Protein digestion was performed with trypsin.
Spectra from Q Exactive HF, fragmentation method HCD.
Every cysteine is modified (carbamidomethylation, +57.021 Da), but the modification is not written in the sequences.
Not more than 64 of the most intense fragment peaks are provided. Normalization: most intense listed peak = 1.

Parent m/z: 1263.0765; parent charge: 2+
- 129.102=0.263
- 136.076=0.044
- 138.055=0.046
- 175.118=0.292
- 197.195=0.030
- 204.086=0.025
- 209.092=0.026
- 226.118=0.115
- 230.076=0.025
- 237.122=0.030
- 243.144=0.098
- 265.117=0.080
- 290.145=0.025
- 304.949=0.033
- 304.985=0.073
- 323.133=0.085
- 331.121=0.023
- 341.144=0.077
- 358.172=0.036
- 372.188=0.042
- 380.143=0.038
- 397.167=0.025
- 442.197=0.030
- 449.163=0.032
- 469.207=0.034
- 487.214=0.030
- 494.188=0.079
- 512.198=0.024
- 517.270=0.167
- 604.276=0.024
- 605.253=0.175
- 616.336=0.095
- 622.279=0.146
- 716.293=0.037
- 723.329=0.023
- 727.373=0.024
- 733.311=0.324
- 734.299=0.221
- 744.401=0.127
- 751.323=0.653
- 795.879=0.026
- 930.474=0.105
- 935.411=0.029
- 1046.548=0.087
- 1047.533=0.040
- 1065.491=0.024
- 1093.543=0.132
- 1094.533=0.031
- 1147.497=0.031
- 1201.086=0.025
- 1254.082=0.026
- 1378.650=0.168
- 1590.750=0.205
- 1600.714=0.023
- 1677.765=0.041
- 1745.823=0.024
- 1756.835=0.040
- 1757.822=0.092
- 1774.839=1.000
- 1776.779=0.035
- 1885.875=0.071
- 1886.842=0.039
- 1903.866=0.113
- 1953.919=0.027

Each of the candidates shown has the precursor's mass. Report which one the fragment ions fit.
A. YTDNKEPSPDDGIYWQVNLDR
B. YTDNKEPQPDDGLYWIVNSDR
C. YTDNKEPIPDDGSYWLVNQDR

A, i.e. YTDNKEPSPDDGIYWQVNLDR. How many b and y ions does each candidate match? 20 for A, 10 for B and 13 for C.

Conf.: near certain
Interpreted peaks: Y immonium (136.076); y(1) (175.118); int DN (230.076); a(2) (237.122); int NK (243.144); b(2) (265.117); y(2) (290.145); int TDN (331.121); int DNK (358.172); int NKE (372.188); b(3) (380.143); int PSPD (397.167); int DNKE (487.214); b(4) (494.188); int PSPDD (512.198); y(4) (517.270); b(5)-H2O (604.276); b(5)-NH3 (605.253); y(5) (616.336); b(5) (622.279); a(6) (723.329); y(6)-NH3 (727.373); b(6)-H2O (733.311); b(6)-NH3 (734.299); y(6) (744.401); b(6) (751.323); y(13)++ (795.879); y(7) (930.474); b(8) (935.411); y(8) (1093.543); b(10) (1147.497); prec-H2O++ (1254.082); y(11) (1378.650); y(13) (1590.750); y(14) (1677.765); y(15)-H2O (1756.835); y(15)-NH3 (1757.822); y(15) (1774.839); y(16)-H2O (1885.875); y(16)-NH3 (1886.842); y(16) (1903.866)